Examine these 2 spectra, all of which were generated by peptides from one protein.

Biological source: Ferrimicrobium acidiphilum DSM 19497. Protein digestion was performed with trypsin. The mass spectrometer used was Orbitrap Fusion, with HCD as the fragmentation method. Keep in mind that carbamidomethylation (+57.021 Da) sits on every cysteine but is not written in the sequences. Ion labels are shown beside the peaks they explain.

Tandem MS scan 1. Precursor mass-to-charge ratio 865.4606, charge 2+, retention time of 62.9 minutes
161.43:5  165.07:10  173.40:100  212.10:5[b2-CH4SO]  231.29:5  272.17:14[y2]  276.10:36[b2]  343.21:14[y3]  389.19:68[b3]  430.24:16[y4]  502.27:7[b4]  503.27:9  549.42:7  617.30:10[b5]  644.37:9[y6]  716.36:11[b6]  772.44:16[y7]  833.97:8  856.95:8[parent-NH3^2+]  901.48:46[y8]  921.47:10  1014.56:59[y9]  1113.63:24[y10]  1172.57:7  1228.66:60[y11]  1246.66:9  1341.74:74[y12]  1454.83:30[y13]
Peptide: M(ox)QIIDVIEQTISAPR
How sure: 99%

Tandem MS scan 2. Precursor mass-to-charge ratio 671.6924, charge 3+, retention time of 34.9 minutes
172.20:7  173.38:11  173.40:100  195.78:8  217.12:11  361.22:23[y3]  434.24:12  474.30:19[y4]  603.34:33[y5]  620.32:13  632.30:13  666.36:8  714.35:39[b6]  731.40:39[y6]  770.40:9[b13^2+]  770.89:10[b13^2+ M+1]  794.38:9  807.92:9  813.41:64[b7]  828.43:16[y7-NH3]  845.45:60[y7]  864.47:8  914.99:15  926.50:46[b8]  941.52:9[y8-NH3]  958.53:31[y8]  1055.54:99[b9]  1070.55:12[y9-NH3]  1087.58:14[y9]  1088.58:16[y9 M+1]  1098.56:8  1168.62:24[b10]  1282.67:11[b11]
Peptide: VDRVEDVLELNQEISVR
How sure: 99%

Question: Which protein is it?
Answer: Polyribonucleotide nucleotidyltransferase (pnp, A0A0D8FYI0).

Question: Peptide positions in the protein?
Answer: MQIIDVIEQTISAPR (552-566), VDRVEDVLELNQEISVR (686-702).

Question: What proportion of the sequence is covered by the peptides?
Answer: The protein has 768 residues and they cover 32 of them (4%).